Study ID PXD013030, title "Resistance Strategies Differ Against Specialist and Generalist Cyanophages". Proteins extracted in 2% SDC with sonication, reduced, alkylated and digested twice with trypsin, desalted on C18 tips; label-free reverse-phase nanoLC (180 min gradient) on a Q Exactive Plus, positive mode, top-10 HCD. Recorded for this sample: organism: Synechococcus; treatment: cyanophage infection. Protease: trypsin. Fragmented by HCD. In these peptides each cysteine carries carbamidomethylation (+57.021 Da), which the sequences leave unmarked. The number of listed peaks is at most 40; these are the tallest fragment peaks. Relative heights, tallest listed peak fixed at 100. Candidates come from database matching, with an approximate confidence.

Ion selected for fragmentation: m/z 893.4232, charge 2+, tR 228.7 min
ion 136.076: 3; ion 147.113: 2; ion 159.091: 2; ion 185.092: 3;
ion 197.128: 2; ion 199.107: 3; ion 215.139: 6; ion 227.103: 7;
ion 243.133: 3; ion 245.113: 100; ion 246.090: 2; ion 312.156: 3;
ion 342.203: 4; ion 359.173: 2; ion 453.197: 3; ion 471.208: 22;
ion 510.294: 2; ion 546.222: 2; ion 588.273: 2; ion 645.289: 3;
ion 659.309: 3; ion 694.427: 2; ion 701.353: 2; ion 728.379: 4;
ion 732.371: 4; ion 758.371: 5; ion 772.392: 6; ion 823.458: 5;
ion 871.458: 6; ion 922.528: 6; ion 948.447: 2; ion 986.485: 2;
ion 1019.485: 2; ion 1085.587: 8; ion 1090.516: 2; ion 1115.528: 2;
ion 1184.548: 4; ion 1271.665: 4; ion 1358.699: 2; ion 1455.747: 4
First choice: ILDLMDAVDESIPEPE
Conf.: 99%
Also possible: none
Modifications: none
Calculated monoisotopic mass: 1784.8390 Da
Share of listed intensity explained: 63%
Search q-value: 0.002
Observed mass: 1784.832 Da
Residues whose order the peaks leave open: I1-D3, L4-D6, S11-I12, P13-E14, P15-E16
Peak identities:
227.103  y2-H2O
245.113  y2
342.203  b3
453.197  y4-H2O
471.208  y4
701.353  b6
772.392  b7
871.458  b8
986.485  b9
1115.528  b10
1184.548  b11-H2O